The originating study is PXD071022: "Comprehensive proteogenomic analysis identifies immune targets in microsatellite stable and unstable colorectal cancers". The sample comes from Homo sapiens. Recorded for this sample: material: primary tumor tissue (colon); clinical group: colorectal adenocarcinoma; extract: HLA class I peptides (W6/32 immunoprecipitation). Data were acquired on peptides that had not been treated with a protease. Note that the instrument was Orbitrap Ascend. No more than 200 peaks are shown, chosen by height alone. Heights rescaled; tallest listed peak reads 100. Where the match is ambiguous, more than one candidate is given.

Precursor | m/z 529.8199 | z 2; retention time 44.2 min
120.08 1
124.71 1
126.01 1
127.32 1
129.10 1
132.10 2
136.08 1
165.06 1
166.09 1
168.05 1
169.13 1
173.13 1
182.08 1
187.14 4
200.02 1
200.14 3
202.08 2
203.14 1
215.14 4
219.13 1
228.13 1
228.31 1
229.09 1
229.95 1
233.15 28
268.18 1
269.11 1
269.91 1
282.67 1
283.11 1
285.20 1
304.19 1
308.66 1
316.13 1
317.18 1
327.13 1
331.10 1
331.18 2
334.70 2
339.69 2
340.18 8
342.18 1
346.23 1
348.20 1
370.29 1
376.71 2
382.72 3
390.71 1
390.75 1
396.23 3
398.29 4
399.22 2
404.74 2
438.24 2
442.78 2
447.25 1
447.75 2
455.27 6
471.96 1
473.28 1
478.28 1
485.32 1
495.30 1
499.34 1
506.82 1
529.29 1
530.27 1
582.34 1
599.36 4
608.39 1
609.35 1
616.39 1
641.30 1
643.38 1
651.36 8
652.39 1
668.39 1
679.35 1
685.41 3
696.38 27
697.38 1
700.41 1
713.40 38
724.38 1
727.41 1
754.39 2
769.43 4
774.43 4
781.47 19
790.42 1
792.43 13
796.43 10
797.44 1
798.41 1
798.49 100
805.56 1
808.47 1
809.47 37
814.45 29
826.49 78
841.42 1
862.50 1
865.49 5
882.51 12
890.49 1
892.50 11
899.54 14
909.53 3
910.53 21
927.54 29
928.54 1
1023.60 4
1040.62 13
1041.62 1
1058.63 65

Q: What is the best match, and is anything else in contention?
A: RKISNNITL (confidence 99%)

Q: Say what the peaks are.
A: 132.10 y1, 200.14 int(NI-CO), 202.08 int(SN), 215.14 y2-H2O, 228.13 int(NI), 229.09 int(NN), 233.15 y2, 268.18 b2-NH3, 285.20 b2, 316.13 int(SNN), 342.18 int(NNI), 346.23 y3, 348.20 b6-H2O++, 370.29 a3, 398.29 b3, 404.74 b7-H2O++, 455.27 b8-H2O++, 485.32 b4, 599.36 b5, 685.41 a6, 696.38 b6-NH3, 697.38 b6-NH3 iso1, 713.40 b6, 798.49 a7, 808.47 b7-H2O, 809.47 b7-NH3, 826.49 b7, 899.54 a8, 909.53 b8-H2O, 927.54 b8, 928.54 b8 iso1, 1058.63 parent

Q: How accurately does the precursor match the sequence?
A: Expected m/z 529.8195; deviation +0.8 ppm.

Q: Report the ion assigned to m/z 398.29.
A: The signal at m/z 398.29 is annotated b3: the first 3 residues (RKI), charge 1+.

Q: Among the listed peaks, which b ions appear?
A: b2, b3, b4, b5, b6, b7 and b8.